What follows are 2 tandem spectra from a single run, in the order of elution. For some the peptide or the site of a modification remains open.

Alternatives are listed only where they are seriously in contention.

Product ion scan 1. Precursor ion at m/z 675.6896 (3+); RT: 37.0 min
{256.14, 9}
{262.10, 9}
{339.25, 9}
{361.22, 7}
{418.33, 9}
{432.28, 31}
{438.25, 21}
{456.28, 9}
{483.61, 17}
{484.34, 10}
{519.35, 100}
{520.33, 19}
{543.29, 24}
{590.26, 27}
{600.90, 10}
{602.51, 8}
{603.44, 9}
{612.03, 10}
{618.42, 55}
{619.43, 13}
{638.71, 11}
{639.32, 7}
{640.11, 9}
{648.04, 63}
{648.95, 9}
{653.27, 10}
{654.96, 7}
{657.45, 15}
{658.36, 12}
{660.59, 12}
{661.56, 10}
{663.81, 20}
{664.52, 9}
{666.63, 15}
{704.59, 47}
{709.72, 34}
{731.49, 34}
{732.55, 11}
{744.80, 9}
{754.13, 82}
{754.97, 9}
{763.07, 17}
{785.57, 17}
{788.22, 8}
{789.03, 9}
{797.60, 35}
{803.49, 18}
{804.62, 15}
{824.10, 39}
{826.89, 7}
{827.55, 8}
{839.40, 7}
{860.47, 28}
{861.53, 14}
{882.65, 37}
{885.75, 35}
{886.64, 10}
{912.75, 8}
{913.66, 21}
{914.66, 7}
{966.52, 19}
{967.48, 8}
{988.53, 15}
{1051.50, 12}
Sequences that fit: no reliable match

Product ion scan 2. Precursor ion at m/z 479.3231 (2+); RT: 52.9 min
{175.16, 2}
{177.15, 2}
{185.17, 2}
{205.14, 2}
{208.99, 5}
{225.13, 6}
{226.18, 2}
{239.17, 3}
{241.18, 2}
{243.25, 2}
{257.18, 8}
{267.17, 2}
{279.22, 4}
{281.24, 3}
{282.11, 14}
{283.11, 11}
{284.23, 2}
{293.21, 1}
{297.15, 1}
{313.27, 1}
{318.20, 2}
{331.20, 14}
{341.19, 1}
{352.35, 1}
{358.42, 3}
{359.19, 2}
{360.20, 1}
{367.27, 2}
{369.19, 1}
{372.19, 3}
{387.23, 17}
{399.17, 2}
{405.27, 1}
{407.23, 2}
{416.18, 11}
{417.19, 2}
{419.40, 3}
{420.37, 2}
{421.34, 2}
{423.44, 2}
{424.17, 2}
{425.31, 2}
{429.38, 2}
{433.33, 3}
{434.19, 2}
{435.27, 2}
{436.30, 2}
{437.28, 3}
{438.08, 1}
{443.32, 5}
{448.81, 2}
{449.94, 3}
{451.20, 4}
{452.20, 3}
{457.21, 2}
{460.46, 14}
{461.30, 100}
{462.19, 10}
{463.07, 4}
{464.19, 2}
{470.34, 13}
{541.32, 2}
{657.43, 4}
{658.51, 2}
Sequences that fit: unassigned

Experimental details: In terms of species, the sample is from Mycobacterium tuberculosis variant bovis BCG. The proteomes of membrane vesicles (extracellular vesicles) from Mycobacterium bovis BCG were compared between two culture conditions: static culture in Sauton's medium, used for vaccine production, and planktonic culture in Mueller-Hinton II broth. Two samples came from each condition. Recorded for this sample: strain: BCG; material: membrane vesicles; extract: SDS-PAGE in-gel tryptic digest. Enzyme used for proteolysis: trypsin. The instrument in this experiment was LTQ Orbitrap Velos Pro. The fragment scans are low resolution (about ±0.5 m/z).